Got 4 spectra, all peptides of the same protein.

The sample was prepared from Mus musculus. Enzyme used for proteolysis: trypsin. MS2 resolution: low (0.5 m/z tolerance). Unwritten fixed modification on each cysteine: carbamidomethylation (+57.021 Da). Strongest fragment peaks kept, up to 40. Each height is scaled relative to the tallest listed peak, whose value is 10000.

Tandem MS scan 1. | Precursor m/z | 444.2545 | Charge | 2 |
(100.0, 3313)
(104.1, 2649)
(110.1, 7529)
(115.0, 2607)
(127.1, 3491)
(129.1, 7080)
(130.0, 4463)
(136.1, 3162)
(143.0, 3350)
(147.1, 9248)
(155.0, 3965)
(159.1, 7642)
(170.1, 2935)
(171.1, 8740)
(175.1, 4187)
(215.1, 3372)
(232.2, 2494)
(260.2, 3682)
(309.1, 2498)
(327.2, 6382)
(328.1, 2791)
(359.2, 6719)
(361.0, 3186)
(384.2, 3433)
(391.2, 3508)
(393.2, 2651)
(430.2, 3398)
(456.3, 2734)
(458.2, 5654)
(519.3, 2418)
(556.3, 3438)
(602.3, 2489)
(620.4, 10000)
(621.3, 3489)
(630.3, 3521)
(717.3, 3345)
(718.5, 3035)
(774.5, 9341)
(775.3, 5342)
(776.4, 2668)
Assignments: y5 620.4; y7 774.5; y1 147.1; b2 171.1; y1-H2O 129.1; y6++ 359.2; y7 isotope 775.3; y2 260.2; y3 391.2; y5 isotope 621.3; y6 717.3; imm(M) 104.1; y5-H2O 602.3; y4 519.3
Call: LGPTQMLK
Confidence: almost certain, 99%

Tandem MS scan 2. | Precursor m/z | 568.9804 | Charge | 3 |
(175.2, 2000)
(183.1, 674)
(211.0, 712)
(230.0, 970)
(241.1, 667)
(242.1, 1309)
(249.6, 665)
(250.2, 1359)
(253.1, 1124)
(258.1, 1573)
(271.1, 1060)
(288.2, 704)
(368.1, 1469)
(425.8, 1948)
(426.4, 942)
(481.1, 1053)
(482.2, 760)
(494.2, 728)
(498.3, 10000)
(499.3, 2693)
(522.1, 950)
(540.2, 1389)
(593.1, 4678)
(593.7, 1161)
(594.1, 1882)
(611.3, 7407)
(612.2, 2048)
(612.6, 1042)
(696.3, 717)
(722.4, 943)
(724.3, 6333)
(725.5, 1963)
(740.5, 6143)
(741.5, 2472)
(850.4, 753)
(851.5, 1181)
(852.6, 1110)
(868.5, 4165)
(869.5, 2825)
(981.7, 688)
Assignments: y4 498.3; b6 or y5 611.3; b7 724.3; y6 740.5; b6-H2O 593.1; y7 868.5; y7 isotope 869.5; y4 isotope 499.3; y6 isotope 741.5; y1 175.2; b7 isotope 725.5; y7-H2O++ 425.8; b3 368.1; b5 540.2; y7-NH3 851.5; b2 253.1; b5-H2O 522.1; y6-H2O 722.4; a7 696.3; y2 288.2; y8 981.7; y4++ 249.6
Call: DHDATAILQELPLLR
Confidence: almost certain, 99%

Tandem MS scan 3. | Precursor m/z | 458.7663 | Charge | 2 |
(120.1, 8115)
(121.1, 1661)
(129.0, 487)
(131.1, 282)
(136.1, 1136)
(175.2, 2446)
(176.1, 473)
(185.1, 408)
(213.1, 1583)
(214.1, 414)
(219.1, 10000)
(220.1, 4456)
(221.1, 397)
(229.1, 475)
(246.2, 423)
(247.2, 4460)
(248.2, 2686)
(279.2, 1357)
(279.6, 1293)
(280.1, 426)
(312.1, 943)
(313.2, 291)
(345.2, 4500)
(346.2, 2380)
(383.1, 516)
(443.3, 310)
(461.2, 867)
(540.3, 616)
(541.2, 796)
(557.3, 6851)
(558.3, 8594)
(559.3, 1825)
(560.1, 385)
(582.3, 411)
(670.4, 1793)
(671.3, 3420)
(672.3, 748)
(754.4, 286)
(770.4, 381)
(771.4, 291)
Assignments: a2 219.1; y5 557.3; y3 345.2; b2 247.2; b6 671.3; y1 175.2; y6 670.4; y5++ 279.2; b6 isotope 672.3; y5-NH3 540.3; y2 246.2; y4-NH3 443.3
Call: FVIPDVAR
Confidence: almost certain, 99%

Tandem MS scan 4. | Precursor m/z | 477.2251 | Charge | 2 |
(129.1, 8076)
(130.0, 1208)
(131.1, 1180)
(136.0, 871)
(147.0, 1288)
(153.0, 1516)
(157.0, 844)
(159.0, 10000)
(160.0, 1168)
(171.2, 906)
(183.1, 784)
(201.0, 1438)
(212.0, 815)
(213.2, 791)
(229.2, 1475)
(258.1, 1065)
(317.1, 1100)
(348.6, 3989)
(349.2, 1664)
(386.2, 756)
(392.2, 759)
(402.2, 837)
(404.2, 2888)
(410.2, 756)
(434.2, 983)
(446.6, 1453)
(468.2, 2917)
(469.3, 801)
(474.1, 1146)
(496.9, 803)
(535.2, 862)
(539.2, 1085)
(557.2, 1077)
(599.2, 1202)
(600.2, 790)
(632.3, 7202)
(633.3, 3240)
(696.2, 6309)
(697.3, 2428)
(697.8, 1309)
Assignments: b2 159.0; y1-H2O 129.1; y6 696.2; y6++ 348.6; y6 isotope 697.3; y1 147.0; y5 599.2; b3 258.1
Call: TGVPMSM[Oxidation]SK
Confidence: highly likely, 85%
Other possibilities: TGVPM[Oxidation]SMSK [less likely, 10%]

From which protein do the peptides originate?
BPI fold-containing family B member 1 (Bpifb1, Q61114).

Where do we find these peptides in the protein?
DHDATAILQELPLLR (46-60), FVIPDVAR (307-314), LGPTQMLK (331-338), TGVPMSMSK (443-451).

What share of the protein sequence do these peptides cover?
8%, that is 40 of 474 residues.